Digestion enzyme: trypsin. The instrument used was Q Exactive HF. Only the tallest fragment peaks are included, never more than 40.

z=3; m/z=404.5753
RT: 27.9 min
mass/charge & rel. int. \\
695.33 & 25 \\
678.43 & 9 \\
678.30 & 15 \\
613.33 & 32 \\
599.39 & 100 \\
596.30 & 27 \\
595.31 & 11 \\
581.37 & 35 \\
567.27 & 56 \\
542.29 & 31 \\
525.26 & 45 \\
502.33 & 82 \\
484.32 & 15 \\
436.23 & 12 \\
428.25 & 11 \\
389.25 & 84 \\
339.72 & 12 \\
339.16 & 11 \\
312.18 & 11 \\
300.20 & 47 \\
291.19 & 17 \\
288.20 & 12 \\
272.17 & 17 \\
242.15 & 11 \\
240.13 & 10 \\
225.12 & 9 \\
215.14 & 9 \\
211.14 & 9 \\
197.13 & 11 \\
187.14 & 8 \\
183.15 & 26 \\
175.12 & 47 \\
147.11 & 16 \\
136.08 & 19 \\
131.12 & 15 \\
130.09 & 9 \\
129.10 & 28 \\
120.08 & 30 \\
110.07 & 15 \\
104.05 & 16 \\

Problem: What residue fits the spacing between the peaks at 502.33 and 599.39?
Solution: The spacing comes out at 97.06. That corresponds to proline (P), residue mass 97.05.

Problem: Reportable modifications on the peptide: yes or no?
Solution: Negative.

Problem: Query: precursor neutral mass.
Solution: M = (m/z − 1.00728) × 3 = 1210.704 Da.

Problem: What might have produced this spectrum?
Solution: KELGNAPLTIR (confident)

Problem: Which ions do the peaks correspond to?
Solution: 175.12 y1+ | 183.15 internal-PL-CO | 187.14 internal-LT-CO | 197.13 internal-LT-H2O | 211.14 internal-PL | 215.14 internal-LT | 240.13 b2-H2O+ | 288.20 y2+ | 291.19 y5-H2O++ | 300.20 y5++ | 389.25 y3+ | 428.25 b4+ | 484.32 y4-H2O+ | 502.33 y4+ | 525.26 b5-NH3+ | 542.29 b5+ | 581.37 y5-H2O+ | 596.30 b6-NH3+ | 599.39 y5+ | 613.33 b6+

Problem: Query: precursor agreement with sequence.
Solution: Theoretical m/z = 404.5751, thus error = +0.6 ppm.

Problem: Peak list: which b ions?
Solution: b4, b5 and b6.